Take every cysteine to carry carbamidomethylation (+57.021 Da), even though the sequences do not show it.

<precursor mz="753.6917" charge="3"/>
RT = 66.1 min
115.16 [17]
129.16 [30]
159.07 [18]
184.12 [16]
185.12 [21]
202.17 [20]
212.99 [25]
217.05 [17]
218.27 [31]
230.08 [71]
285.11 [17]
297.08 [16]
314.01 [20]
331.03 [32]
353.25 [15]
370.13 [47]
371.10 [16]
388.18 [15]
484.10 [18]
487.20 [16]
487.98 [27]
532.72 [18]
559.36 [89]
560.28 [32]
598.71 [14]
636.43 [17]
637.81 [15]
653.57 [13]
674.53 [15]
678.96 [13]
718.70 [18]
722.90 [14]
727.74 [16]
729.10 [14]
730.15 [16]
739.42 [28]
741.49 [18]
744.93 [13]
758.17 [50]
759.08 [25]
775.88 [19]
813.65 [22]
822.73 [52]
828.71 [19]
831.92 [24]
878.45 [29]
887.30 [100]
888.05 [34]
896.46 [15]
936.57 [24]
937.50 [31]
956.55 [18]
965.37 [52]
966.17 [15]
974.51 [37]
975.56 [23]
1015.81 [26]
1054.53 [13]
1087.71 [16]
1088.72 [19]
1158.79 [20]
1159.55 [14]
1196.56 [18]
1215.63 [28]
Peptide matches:
1. NDTGVEEGGEIAIHYDPMIAK (confidence 0.99)
Calculated mass: 2258.0525 Da
Matched intensity: 55%
Order not shown by the fragments: N1-D2, T3-G4, G8-E10, H14-Y15, P17-I19, A20-K21
Assignments: 887.30 y16++; 559.36 y5; 230.08 b2; 965.37 y18++ or b18++; 822.73 y15++; 758.17 y14++; 370.13 b4-H2O; 974.51 y8; 560.28 y5 M+1; 331.03 b3 or y3; 218.27 y2; 129.16 y1-H2O; 487.98 y8++; 1015.81 y19++; 212.99 b2-NH3; 936.57 y17++; 975.56 y8 M+1; 1158.79 y10; 202.17 a2; 636.43 y11++; 1087.71 y9; 371.10 b4-H2O M+1; 487.20 b5; 674.53 y6; 388.18 b4

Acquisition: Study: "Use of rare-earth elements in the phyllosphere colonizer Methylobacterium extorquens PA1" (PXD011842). Organism(s): Methylorubrum extorquens PA1. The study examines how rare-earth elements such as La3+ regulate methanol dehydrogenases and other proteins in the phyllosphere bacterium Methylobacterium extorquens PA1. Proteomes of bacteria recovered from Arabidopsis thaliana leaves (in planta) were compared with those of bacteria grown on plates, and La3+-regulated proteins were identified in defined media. Sample details: strain: PA1; material: bacterial cells. The digestion used trypsin. Fragment spectra were generated by HCD and measured on Orbitrap Fusion. Fragment m/z values are accurate only to about 0.5.